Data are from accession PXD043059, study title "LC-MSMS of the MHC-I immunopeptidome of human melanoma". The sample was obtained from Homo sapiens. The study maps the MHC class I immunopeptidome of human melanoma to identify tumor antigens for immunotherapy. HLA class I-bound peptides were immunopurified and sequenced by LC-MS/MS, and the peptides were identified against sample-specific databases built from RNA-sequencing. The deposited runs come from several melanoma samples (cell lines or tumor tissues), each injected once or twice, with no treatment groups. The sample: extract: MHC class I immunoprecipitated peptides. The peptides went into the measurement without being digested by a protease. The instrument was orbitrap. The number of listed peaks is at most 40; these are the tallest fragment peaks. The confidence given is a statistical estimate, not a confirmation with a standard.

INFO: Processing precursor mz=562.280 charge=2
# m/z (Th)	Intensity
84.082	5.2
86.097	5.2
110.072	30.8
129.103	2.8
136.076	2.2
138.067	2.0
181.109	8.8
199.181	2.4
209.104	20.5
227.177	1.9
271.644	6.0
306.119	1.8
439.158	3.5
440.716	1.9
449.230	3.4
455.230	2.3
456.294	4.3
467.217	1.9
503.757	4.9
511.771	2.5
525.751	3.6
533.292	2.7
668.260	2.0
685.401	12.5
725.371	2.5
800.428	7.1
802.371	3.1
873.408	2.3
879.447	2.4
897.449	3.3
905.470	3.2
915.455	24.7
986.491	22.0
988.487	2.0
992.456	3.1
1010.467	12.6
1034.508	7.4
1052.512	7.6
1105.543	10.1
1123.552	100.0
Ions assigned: y4 at 456.29; y6 +TQ at 685.40; y7 +D at 800.43; y8 +D at 915.46; y9 +A at 986.49; b2 +HA at 209.10; b4 +DD at 439.16; b6 +TQ at 668.26; b9 +PAR at 992.46; y8-H2O at 897.45; y8-H2O++ at 449.23; b3-H2O at 306.12; a2 at 181.11; parent at 1123.55; imm(L/I) at 86.10; imm(H) at 110.07
Candidates:
1) HADDTQPARL (high, 99%)
Calculated mass: 1122.5418 Da; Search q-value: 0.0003; Protein: H(+)/Cl(-) exchange transporter 7 (CLCN7, P51798); Species: Homo sapiens; Neutral mass: 1122.545 Da